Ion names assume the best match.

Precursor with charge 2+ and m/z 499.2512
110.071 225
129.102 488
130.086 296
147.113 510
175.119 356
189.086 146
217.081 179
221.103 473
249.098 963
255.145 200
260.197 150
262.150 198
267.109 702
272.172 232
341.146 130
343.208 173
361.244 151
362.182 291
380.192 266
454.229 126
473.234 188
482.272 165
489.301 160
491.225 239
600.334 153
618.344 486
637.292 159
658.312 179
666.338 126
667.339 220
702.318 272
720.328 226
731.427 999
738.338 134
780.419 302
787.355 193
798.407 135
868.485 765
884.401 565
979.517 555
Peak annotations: 147.113 y1 +K | 473.234 y4 +PND | 658.312 y6 +AN | 787.355 y7 +E | 884.401 y8 +P | 129.102 y1-18 | 130.086 y1-17
Candidate peptides:
  IPEANPNDK (95%)
Elemental formula: C42H68N12O16 | Calculated monoisotopic mass: 996.4876 Da | Bond coverage: 5 of 8 | Measured neutral mass: 996.488 Da | Order not shown by the fragments: A4-N5, P6-D8
Another precursor seems to contribute: EHIEQTLK/2 at m/z 499.27, with 260.197 y2 | 267.109 b2 | 361.244 y3 | 380.192 b3 | 489.301 y4 | 618.344 y5 | 637.292 b5 | 731.427 y6 | 738.338 b6 | 868.485 y7

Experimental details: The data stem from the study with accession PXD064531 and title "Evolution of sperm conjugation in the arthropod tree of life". Peptides were produced with trypsin as the protease. Acquired on Orbitrap Fusion Lumos.